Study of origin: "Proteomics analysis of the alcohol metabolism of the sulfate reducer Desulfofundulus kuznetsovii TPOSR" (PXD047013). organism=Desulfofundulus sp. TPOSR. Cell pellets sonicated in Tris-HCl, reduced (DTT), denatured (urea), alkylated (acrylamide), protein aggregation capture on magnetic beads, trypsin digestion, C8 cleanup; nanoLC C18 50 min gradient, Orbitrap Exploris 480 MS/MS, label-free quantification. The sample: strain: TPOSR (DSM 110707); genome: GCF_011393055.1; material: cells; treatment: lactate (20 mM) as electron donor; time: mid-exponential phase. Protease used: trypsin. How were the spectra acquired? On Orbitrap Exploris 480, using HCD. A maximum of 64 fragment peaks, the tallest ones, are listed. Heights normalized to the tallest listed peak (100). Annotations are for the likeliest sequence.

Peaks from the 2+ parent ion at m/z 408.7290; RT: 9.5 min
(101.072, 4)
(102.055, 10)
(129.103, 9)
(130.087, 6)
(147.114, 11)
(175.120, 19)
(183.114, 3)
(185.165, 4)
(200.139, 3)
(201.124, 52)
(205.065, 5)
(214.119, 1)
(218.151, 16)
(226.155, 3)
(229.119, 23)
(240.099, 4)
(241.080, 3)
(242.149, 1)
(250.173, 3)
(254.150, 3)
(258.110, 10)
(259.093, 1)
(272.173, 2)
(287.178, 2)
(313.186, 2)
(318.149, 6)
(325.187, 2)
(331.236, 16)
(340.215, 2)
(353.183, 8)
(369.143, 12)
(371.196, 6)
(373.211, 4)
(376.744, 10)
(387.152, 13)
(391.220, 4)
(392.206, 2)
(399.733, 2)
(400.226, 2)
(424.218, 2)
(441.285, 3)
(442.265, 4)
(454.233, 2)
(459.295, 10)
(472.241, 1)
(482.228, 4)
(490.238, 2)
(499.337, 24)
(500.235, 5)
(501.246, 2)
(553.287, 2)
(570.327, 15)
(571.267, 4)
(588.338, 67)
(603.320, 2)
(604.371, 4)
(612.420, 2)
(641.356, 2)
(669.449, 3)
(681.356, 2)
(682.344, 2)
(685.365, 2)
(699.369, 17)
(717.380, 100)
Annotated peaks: y_1 +K 147.11; y_2 +A 218.15; y_3 +L 331.24; y_4 +Q 459.30; y_5 +E 588.34; y_6 +E 717.38; b_2 +VE 229.12; y_1-H2O 129.10; y_1-NH3 130.09; y_2-H2O 200.14; y_4-H2O 441.29; y_4-NH3 442.27; y_5-H2O 570.33; y_6-H2O 699.37; a_2 201.12; internal EQ-H2O 240.10; internal QL 242.15; internal EQ 258.11; internal EE 259.09; internal QLA 313.19; internal EQL-H2O 353.18; internal EEQ-H2O 369.14; internal EQL 371.20; internal EEQ 387.15; internal EEQL 500.24; imm(Q) 101.07; imm(E) 102.06
Likeliest peptide: VEEQLAK [99%]
Chemical formula: C35H61N9O13 | Monoisotopic mass: 815.4389 Da | Bonds covered: 6 of 6 | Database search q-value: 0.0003 | Order not shown by the fragments: none